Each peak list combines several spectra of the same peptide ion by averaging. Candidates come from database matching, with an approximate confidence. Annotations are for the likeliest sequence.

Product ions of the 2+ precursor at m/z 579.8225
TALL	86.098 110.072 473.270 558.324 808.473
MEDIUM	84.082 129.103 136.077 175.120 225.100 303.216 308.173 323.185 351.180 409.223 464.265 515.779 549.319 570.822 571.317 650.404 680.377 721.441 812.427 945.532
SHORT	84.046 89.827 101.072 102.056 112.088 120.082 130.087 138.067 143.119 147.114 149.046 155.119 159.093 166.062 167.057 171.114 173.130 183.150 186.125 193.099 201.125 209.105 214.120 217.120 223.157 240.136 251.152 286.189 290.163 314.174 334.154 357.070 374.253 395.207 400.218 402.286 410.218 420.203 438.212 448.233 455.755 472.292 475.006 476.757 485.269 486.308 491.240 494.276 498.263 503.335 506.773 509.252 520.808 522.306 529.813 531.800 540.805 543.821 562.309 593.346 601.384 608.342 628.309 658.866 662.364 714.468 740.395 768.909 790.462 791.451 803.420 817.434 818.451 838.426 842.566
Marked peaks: 147.114 = y1, 303.216 = y2, 402.286 = y3, 503.335 = y4, 650.404 = y5, 721.441 = y6, 808.473 = y7, 945.532 = y8, 473.270 = y8²⁺, 529.813 = y9²⁺, 214.120 = b2, 351.180 = b3, 438.212 = b4, 509.252 = b5, 506.773 = b9²⁺, 129.103 = y1-H2O, 130.087 = y1-NH3, 286.189 = y2-NH3, 486.308 = y4-NH3, 790.462 = y7-H2O, 791.451 = y7-NH3, 464.265 = y8-H2O²⁺, 520.808 = y9-H2O²⁺, 420.203 = b4-H2O, 491.240 = b5-H2O, 838.426 = b8-H2O, 498.263 = b9-NH3²⁺, 186.125 = a2, 323.185 = a3, 410.218 = a4, 570.822 = precursor-H2O²⁺, 571.317 = precursor-NH3²⁺, 173.130 = TV-CO internal, 201.125 = TV internal, 223.157 = LH-CO internal, 225.100 = HS internal, 251.152 = LH internal, 409.223 = LHSA internal, 84.082 = immonium K-NH3, 86.098 = immonium L/I, 110.072 = immonium H, 112.088 = immonium R-NH3, 120.082 = immonium F
Top hit: (carb)-GLHSAFTVRK
Conf.: confident
Competing matches: none
Formula: C51H83N17O14
Intensity explained: 67%
Protein's organism: Escherichia coli

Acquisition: Source species: Escherichia coli. The method of fragmentation was HCD.